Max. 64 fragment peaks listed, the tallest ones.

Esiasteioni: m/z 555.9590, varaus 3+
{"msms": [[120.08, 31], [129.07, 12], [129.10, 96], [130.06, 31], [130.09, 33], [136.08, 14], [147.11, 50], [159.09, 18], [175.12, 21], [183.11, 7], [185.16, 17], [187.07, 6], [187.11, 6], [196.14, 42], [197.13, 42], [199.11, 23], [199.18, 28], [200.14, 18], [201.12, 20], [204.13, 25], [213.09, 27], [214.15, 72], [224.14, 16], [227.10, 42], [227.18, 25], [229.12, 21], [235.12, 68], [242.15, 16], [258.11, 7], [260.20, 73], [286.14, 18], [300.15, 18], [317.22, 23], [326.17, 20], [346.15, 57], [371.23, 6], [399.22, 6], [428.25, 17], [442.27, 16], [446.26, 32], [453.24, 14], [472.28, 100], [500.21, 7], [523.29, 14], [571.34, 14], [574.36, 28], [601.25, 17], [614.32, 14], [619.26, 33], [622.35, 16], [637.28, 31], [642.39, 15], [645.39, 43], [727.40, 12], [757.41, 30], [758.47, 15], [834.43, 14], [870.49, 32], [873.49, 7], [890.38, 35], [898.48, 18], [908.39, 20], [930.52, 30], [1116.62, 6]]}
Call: HPEWSVGDIAKELGK [0.99]
Elemental formula: C75H116N20O23
Calculated mass: 1664.8522 Da
Explained intensity: 43%
Bond coverage: 11 of 14
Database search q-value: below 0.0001
Species: Dreissena polymorpha
Order taken from the database: H1-P2, E3-W4, G7-D8
Interpreted peaks: 147.11 = y1, 204.13 = y2, 317.22 = y3, 446.26 = y4, 574.36 = y5, 645.39 = y6, 758.47 = y7, 930.52 = y9, 1116.62 = y11, 235.12 = b2, 637.28 = b5, 908.39 = b8, 129.10 = y1-H2O, 130.09 = y1-NH3, 187.11 = y2-NH3, 428.25 = y4-H2O, 371.23 = y7-NH3²⁺, 346.15 = b3-H2O, 619.26 = b5-H2O, 890.38 = b8-H2O, 286.14 = internal GDI, 300.15 = internal DIA, 442.27 = internal IAKE, 500.21 = internal PEWS, 159.09 = immonium W

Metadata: The sample derives from Dreissena polymorpha. The peptides result from digestion with trypsin. Instrument for these spectra: Q Exactive HF.